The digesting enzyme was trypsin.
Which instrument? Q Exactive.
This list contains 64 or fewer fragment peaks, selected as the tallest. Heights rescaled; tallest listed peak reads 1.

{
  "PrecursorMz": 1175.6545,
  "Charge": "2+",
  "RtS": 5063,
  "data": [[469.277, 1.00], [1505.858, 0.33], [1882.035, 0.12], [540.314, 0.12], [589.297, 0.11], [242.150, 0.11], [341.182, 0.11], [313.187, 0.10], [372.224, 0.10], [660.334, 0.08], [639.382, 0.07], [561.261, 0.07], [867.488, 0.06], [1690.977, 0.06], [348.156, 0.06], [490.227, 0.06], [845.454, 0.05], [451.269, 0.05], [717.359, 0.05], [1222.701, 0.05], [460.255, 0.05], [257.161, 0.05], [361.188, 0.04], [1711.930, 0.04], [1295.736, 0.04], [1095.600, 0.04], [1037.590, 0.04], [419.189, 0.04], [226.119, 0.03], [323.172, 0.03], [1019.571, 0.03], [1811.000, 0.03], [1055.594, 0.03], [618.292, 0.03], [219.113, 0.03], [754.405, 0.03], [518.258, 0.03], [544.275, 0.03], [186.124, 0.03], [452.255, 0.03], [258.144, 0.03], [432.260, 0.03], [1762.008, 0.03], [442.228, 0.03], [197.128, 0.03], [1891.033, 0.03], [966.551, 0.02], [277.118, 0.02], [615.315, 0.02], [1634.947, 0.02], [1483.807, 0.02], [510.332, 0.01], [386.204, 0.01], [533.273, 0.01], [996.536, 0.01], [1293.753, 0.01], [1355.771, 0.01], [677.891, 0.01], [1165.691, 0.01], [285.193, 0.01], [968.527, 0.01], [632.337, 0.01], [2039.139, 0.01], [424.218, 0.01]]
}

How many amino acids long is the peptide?
It has 23 residues.

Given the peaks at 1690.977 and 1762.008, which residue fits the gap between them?
They sit 71.031 apart, and that matches alanine (A) (residue mass 71.037).

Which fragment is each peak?
186.124 = int(GK) | 219.113 = int(AF) | 226.119 = int(PQ) | 242.150 = b3 | 257.161 = y2-H2O | 258.144 = y2-NH3 | 277.118 = int(FE) | 285.193 = a4 | 313.187 = b4 | 323.172 = int(PPQ) | 348.156 = int(AFE) | 372.224 = y3 | 386.204 = int(EAGK) | 419.189 = int(AFEA) | 432.260 = a5 | 451.269 = y4-H2O | 452.255 = y4-NH3 | 460.255 = b5 | 469.277 = y4 | 510.332 = int(PLSIV) | 540.314 = y5 | 589.297 = b6 | 632.337 = a7 | 639.382 = y6 | 660.334 = b7 | 677.891 = b14^2+ | 717.359 = b8 | 754.405 = y7 | 845.454 = b9 | 867.488 = y8 | 996.536 = y9 | 1019.571 = y19^2+ | 1055.594 = b11 | 1095.600 = y10 | 1483.807 = b15 | 1505.858 = y14 | 1690.977 = y16 | 1711.930 = b17 | 1762.008 = y17 | 1811.000 = b18 | 1882.035 = b19

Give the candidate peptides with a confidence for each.
AAVAFEAGKPLSIVELDVAPPQK, 0.99